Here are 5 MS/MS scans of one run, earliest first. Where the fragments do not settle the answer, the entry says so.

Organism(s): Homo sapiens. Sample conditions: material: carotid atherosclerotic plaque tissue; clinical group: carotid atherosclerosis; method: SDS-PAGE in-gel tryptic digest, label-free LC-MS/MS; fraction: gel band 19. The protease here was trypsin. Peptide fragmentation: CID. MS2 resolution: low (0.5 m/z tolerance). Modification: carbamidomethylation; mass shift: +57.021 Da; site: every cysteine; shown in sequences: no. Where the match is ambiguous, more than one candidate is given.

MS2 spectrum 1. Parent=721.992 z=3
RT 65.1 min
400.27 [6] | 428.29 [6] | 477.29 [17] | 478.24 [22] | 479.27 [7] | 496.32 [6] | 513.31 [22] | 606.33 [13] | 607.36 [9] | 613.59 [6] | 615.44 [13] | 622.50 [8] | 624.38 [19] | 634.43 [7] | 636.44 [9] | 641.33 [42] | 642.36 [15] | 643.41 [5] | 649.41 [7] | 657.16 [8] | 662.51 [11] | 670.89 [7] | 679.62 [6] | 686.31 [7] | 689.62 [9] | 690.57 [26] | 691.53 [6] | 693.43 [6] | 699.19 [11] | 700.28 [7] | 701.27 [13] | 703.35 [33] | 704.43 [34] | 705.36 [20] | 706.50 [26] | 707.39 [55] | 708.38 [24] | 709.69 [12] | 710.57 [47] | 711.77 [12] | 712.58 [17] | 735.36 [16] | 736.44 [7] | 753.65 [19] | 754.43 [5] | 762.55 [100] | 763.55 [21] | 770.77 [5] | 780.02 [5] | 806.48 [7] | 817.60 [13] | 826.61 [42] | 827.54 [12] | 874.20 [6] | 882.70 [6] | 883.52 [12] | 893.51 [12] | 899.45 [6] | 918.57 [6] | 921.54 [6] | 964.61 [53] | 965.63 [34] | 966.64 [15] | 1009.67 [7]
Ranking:
* VDNALQSGNS[Formyl]QESVTEQDSK	0.55
* VDNALQSGNSQES[Formyl]VTEQDSK	0.15
* VDNALQS[Formyl]GNSQESVTEQDSK	0.15
Measured neutral mass: 2162.954 Da
Labelled peaks (first sequence): 477.29 is y4; 606.33 is y5; 707.39 is y6; 806.48 is y7; 893.51 is y8; 690.57 is y12 2+; 762.55 is y14 2+; 826.61 is y15 2+; 918.57 is y17 2+; 400.27 is b4; 513.31 is b5; 641.33 is b6; 899.45 is b9; 636.44 is b12 2+; 780.02 is b15 2+; 1009.67 is b19 2+; 817.60 is y15-H2O 2+; 496.32 is b5-NH3; 670.89 is b13-H2O 2+; 624.38 is b6-NH3 or y11-H2O 2+; 642.36 is b6 M+1; 708.38 is y6 M+1

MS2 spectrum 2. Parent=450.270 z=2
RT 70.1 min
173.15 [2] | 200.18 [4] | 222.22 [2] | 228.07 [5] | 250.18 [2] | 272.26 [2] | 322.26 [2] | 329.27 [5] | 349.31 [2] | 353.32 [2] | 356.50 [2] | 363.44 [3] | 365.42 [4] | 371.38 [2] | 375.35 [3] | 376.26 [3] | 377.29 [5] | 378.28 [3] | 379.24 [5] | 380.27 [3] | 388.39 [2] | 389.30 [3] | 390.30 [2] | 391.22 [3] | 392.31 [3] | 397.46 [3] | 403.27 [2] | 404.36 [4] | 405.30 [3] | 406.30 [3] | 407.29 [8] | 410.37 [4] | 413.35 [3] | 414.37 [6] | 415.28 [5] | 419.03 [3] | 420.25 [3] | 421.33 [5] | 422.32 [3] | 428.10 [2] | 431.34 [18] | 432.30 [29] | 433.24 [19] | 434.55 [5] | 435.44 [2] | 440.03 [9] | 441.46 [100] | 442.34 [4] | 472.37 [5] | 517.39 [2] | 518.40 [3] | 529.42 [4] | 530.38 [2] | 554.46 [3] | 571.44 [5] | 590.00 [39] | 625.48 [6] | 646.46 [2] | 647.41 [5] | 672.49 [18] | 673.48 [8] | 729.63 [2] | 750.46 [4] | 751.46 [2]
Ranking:
* HIKELEK picked at isotope +3	0.55
* GVAYVIFK picked at isotope +3	0.10
Measured neutral mass: 898.525 Da (M+3 peak)
Labelled peaks (first sequence): 389.30 is y3; 518.40 is y4; 379.24 is b3; 750.46 is b6; 440.03 is parent-H2O 2+; 751.46 is b6 M+1

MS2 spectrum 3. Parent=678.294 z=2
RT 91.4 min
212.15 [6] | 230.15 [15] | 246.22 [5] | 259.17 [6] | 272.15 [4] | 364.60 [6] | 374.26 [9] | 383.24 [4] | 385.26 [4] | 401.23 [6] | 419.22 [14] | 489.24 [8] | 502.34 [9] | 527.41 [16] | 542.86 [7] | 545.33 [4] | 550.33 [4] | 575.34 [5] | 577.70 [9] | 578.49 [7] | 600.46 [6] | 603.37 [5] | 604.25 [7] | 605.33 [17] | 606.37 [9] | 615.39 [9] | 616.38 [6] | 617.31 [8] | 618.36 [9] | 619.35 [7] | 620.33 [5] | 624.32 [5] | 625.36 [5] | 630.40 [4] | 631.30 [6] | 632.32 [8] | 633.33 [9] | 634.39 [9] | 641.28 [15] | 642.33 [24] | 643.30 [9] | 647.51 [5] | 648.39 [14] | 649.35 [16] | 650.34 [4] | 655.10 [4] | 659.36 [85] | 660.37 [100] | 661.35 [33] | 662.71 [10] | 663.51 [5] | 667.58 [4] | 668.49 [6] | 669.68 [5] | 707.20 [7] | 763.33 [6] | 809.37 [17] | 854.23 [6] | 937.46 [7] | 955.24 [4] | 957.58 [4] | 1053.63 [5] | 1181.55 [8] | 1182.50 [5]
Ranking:
* [Formyl]-GADFQCFQQAR	0.40
Measured neutral mass: 1354.573 Da
Labelled peaks: 246.22 is y2; 374.26 is y3; 502.34 is y4; 649.35 is y5; 809.37 is y6; 937.46 is y7; 542.86 is y8 2+; 600.46 is y9 2+; 272.15 is b3; 419.22 is b4; 707.20 is b6; 854.23 is b7; 632.32 is y5-NH3; 401.23 is b4-H2O; 650.34 is y5 M+1

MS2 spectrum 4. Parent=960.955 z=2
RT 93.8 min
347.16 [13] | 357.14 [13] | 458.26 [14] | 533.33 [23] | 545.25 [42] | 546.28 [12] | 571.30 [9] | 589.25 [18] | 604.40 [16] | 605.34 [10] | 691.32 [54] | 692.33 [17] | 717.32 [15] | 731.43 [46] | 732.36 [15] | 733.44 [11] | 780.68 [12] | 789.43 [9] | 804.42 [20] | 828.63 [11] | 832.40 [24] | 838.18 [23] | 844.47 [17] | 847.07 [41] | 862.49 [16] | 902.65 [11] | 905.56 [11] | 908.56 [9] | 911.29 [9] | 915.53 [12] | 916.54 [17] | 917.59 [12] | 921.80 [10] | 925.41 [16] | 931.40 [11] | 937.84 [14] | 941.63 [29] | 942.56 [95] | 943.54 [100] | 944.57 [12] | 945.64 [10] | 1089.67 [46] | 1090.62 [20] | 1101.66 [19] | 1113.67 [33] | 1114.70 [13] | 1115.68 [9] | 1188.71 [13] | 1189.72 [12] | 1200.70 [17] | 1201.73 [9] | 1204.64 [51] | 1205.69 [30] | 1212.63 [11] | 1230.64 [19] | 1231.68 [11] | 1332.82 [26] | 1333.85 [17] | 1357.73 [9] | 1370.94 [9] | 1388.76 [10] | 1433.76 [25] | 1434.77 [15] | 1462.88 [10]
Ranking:
* DIQMTQS[Formyl]PSTLSASVGDR	0.90
Calculated mass: 1919.8895 Da
Measured neutral mass: 1919.895 Da
Labelled peaks: 347.16 is y3; 533.33 is y5; 604.40 is y6; 691.32 is y7; 905.56 is y9; 1089.67 is y11; 545.25 is y11 2+; 1204.64 is y12; 1332.82 is y13; 1433.76 is y14; 847.07 is y16 2+; 357.14 is b3; 589.25 is b5; 717.32 is b6; 832.40 is b7; 1230.64 is b11; 1388.76 is b13; 571.30 is b5-H2O; 1212.63 is b11-H2O; 804.42 is y8 or a7; 692.33 is y7 M+1; 1090.62 is y11 M+1; 1205.69 is y12 M+1; 1231.68 is b11 M+1; 1333.85 is y13 M+1; 1434.77 is y14 M+1

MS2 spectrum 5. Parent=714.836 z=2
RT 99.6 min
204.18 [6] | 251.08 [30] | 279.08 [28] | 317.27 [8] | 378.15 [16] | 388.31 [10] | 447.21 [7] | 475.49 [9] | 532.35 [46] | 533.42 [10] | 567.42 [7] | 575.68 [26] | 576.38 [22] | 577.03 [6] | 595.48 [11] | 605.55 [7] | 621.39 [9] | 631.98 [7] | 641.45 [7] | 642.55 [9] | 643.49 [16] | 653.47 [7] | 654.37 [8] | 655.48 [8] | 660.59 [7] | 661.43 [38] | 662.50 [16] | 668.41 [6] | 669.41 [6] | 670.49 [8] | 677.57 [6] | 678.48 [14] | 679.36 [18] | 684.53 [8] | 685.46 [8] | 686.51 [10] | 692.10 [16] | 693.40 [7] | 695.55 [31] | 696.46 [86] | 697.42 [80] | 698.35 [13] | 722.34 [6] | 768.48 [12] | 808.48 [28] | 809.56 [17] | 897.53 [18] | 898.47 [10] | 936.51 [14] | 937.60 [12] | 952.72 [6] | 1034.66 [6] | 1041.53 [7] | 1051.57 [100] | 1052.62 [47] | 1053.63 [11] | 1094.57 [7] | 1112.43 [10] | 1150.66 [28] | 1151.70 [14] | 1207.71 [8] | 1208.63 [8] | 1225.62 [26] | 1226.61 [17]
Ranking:
* DYVS[Formyl]QFEGSALGK	0.90
Calculated mass: 1427.6569 Da
Measured neutral mass: 1427.657 Da
Labelled peaks: 204.18 is y2; 317.27 is y3; 388.31 is y4; 475.49 is y5; 532.35 is y6; 661.43 is y7; 808.48 is y8; 936.51 is y9; 1051.57 is y10; 1150.66 is y11; 279.08 is b2; 378.15 is b3; 621.39 is b5; 768.48 is b6; 897.53 is b7; 1041.53 is b9; 1112.43 is b10; 1225.62 is b11; 643.49 is y7-H2O; 1034.66 is y10-NH3; 1094.57 is b10-H2O; 251.08 is a2; 533.42 is y6 M+1; 662.50 is y7 M+1; 809.56 is y8 M+1; 898.47 is b7 M+1; 1052.62 is y10 M+1; 1151.70 is y11 M+1; 1226.61 is b11 M+1